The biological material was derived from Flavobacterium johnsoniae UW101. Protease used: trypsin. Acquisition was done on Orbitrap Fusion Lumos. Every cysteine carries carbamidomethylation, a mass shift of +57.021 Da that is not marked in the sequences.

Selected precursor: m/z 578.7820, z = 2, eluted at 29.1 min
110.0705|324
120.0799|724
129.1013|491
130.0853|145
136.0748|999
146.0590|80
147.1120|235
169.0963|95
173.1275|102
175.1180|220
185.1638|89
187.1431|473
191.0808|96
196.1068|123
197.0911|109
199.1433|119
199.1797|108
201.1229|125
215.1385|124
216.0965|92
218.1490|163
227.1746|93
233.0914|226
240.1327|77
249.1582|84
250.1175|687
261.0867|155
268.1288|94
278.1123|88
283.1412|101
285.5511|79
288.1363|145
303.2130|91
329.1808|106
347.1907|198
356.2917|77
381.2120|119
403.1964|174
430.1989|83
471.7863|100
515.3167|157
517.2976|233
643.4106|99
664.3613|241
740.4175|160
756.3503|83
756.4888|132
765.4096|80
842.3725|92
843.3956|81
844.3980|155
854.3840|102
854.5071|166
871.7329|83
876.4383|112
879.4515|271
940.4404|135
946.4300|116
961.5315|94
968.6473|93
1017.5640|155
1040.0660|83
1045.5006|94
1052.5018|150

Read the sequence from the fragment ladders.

The precursor has m/z 578.7820 and charge 2+, which gives a neutral mass of 1155.549 Da.

y-ion series, C-terminus onward, starting at 19.018 (water plus a proton):
y1 147.1120: +128.0942 = K
y2 218.1490: +71.0370 = A
y3 347.1907: +129.0417 = E
y5 517.2976: +170.1069 = a gap that could be A + V, or G + L/I
y6 664.3613: +147.0637 = F
y7 765.4096: +101.0483 = T
y8 879.4515: +114.0419 = N
Delta mass, final y ion to intact peptide (MH+): 277.11 = a gap that could be N + Y

These steps get as far as [gap 277.11]NTF[gap 170.1069]EAK, leaving the gaps open.

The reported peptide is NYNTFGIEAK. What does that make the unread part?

- NY: calculated 277.106, observed 277.11
- GI: calculated 170.106, observed 170.1069
Whole peptide: calculated 1155.556 Da, measured 1155.549.

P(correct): 99%
Ion assignments: [(120.0799, "immonium F"), (129.1013, "y1-H2O"), (130.0853, "y1-NH3"), (136.0748, "immonium Y"), (147.1120, "y1"), (201.1229, "y2-NH3"), (216.0965, "internal NT"), (218.1490, "y2"), (250.1175, "a2"), (261.0867, "b2-NH3"), (278.1123, "b2"), (329.1808, "y3-H2O"), (347.1907, "y3"), (517.2976, "y5"), (664.3613, "y6"), (765.4096, "y7"), (879.4515, "y8")]